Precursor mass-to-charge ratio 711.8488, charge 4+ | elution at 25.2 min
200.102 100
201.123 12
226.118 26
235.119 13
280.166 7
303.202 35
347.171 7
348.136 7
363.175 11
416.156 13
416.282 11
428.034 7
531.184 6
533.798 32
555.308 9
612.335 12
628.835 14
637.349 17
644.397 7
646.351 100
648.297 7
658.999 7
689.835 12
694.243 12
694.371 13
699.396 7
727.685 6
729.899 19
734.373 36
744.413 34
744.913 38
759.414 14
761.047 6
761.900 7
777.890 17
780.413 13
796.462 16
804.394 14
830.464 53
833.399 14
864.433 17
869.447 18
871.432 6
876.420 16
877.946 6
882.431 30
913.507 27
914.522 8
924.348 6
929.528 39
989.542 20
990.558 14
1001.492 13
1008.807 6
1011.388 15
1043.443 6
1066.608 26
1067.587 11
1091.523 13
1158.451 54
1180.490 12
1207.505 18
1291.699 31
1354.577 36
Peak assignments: {"303.202": "y2 +K(fo)K", "416.282": "y3 +I", "644.397": "y5 +EV", "759.414": "y6 +D", "830.464": "y7 +A", "929.528": "y8 +V", "533.798": "y9(2+) +H", "1291.699": "y11 +PQ", "646.351": "y11(2+)", "744.413": "y13(2+) +PV", "727.685": "y18(3+)", "804.394": "y20(3+) +MV", "833.399": "y21(3+) +S", "882.431": "y22(3+) +F", "200.102": "b2 +AQ", "347.171": "b3 +F", "637.349": "y11-H2O(2+)", "226.118": "internal PQ", "363.175": "internal PQH", "416.156": "internal YDH", "531.184": "internal DHYD", "744.913": "y13(2+) isotope"}
Putative peptide: AQFSMVYDHYDPVPQHVADEVIK(fo)K
Confidence: high
Also possible: AQFSMVYDHYDPVPQHVADEVIKK(fo) [very low]
Molecular formula: C129H190N32O39S | Precursor mass error: +2.5 ppm | Matched intensity: 51% | Bond coverage: 13 of 23 | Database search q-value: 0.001 | Species: Caulobacter vibrioides | Stretches of unproven order: A1-Q2, M5-V6, Y7-D11, P12-V13, P14-Q15, E20-V21, K23-K24

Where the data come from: Sample origin: Caulobacter vibrioides NA1000. Sample conditions: strain: NA1000; material: cells; genotype: wild type; time: exponential phase; medium: PYE; extract: SCX fraction, IMAC phosphopeptide enrichment. Digestion of the proteins employed trypsin. Setup: Q Exactive, HCD.